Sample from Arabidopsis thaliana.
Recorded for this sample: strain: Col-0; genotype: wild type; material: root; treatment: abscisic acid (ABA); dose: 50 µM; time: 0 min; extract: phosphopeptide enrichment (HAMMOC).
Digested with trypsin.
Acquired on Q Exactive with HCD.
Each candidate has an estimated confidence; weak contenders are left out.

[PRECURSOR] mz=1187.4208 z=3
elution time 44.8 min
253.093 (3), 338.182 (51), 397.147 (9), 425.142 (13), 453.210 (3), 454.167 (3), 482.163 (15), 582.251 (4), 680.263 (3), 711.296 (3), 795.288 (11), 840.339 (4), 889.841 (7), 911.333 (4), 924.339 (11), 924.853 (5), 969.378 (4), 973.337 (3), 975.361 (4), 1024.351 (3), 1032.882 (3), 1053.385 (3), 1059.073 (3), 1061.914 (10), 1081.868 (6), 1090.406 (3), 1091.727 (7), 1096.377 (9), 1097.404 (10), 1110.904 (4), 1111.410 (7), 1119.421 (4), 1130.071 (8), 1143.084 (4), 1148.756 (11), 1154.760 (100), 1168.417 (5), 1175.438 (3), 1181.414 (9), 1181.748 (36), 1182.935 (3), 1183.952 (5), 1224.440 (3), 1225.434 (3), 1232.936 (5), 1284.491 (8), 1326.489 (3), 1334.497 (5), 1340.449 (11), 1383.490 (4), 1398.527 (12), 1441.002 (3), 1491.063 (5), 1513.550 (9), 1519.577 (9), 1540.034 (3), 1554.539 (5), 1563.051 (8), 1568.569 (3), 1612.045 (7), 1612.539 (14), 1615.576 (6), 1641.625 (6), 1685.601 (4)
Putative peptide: GDDHGPTDEGDEDFQS[+79.9663]HQDNGEEEEEEDYR 99%
Modifications: phosphorylation on S16; Molecular formula: C138H191N40O70P; Monoisotopic mass: 3559.2353 Da; Error: +1.5 ppm; Intensity explained: 92%; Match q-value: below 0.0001; Neutral mass: 3559.241 Da; Order not fixed by the main ion series: G1-D2, P6-T7, G10-D11, F14-Q15, G21-E23, Y29-R30
Fragment assignments:
253.093 (3) "internal DH", 338.182 (51) "y2+", 397.147 (9) "a4+", 425.142 (13) "b4+", 453.210 (3) "y3+", 454.167 (3) "a5+", 482.163 (15) "b5+", 582.251 (4) "y4+", 680.263 (3) "b7+", 711.296 (3) "y5+", 795.288 (11) "b8+", 840.339 (4) "y6+", 889.841 (7) "y14++", 911.333 (4) "b17-H3PO4++", 924.339 (11) "b9+", 924.853 (5) "unknown", 969.378 (4) "y7+", 973.337 (3) "y15++", 975.361 (4) "b18-H3PO4++", 1024.351 (3) "b18++", 1032.882 (3) "b19-H3PO4++", 1053.385 (3) "unknown", 1059.073 (3) "unknown", 1061.914 (10) "y17-H3PO4++", 1081.868 (6) "b19++", 1090.406 (3) "unknown", 1091.727 (7) "y27+++", 1096.377 (9) "b11+", 1097.404 (10) "unknown", 1110.904 (4) "y17++", 1111.410 (7) "y17++ isotope", 1119.421 (4) "y18-H3PO4++", 1130.071 (8) "y28+++", 1143.084 (4) "unknown", 1148.756 (11) "unknown", 1154.760 (100) "parent-H3PO4+++", 1168.417 (5) "y18++", 1175.438 (3) "unknown", 1181.414 (9) "parent-H2O+++", 1181.748 (36) "parent-NH3+++", 1182.935 (3) "b22-H3PO4++", 1183.952 (5) "y19-H3PO4++", 1224.440 (3) "y19-NH3++", 1225.434 (3) "b12+", 1232.936 (5) "y19++", 1284.491 (8) "y10+", 1326.489 (3) "unknown", 1334.497 (5) "y22-H3PO4++", 1340.449 (11) "b13+", 1383.490 (4) "y22++", 1398.527 (12) "y11+", 1441.002 (3) "y23++", 1491.063 (5) "y25-H3PO4++", 1513.550 (9) "y12+", 1519.577 (9) "y26-H3PO4++", 1540.034 (3) "y25++", 1554.539 (5) "b27++", 1563.051 (8) "b28-H3PO4++", 1568.569 (3) "y26++", 1612.045 (7) "b28++", 1612.539 (14) "b28++ isotope", 1615.576 (6) "b15+", 1641.625 (6) "y13+", 1685.601 (4) "y28-H2O++"